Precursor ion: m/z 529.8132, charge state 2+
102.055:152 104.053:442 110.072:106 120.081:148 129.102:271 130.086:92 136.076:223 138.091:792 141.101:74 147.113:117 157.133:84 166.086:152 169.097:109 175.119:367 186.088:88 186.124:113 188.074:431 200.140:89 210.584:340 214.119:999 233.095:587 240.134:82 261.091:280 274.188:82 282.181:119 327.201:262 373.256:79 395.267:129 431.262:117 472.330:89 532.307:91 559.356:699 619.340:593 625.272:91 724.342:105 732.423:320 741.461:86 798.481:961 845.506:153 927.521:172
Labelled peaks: 147.113: y1 +K; 431.262: y4 +GQV; 532.307: y5 +T; 619.340: y6 +S; 732.423: y7 +I; 845.506: y8 +L; 214.119: b2 +VN; 327.201: b3 +L; 129.102: y1-H2O; 130.086: y1-NH3; 186.124: a2
Peptide: VNLISTGQVK
How sure: near certain, 99%
Monoisotopic mass: 1057.6132 Da
Precursor error: -1.2 ppm
Backbone bonds with an ion: 6 of 9
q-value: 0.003
Neutral mass: 1057.612 Da
Termini: one end was not made by the enzyme
Stretches of unproven order: V1-N2, G7-V9

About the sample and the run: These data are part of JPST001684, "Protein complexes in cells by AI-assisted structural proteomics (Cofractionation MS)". organism=Bacillus subtilis subsp. subtilis str. 168. Conditions of this sample: strain: 168. Proteolytic enzyme: trypsin. MS/MS acquired on Q Exactive.